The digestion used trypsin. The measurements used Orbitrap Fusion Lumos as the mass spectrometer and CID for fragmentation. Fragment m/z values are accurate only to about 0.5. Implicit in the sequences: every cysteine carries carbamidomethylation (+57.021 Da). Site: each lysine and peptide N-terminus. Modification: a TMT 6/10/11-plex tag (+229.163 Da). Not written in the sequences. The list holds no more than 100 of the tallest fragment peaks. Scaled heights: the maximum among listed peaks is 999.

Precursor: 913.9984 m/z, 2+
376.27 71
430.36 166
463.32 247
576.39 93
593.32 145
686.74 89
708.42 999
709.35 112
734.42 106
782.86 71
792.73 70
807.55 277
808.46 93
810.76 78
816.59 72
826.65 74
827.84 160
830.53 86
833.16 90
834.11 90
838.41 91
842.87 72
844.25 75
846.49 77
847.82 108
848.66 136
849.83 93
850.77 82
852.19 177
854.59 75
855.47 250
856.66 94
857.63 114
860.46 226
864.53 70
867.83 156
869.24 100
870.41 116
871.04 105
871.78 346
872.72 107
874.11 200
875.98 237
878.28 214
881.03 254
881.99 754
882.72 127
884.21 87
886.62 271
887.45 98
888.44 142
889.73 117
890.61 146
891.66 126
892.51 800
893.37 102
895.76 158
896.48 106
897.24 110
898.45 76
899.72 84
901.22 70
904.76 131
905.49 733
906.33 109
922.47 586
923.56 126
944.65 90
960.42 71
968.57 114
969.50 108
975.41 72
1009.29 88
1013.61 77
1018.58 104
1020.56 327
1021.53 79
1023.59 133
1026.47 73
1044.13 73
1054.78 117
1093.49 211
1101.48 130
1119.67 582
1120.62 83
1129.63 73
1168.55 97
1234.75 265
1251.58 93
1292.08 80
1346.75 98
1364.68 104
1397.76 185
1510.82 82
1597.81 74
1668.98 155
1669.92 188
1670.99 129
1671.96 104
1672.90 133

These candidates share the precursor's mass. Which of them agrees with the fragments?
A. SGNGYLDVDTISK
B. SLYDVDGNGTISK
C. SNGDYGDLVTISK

B, peptide SLYDVDGNGTISK. Match counts for b and y ions: 10 for A, 19 for B and 7 for C.

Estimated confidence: very strong, 99%
Interpreted peaks: 376.27 y1+; 430.36 b2+; 463.32 y2+; 576.39 y3+; 593.32 b3+; 708.42 b4+; 709.35 b4+ isotope; 734.42 y5+; 807.55 b5+; 808.46 b5+ isotope; 830.53 y6-H2O+; 848.66 y6+; 849.83 y6+ isotope; 922.47 b6+; 923.56 b6+ isotope; 1020.56 y8+; 1021.53 y8+ isotope; 1093.49 b8+; 1119.67 y9+; 1120.62 y9+ isotope; 1234.75 y10+; 1251.58 b10+; 1346.75 b11-H2O+; 1364.68 b11+; 1397.76 y11+; 1510.82 y12+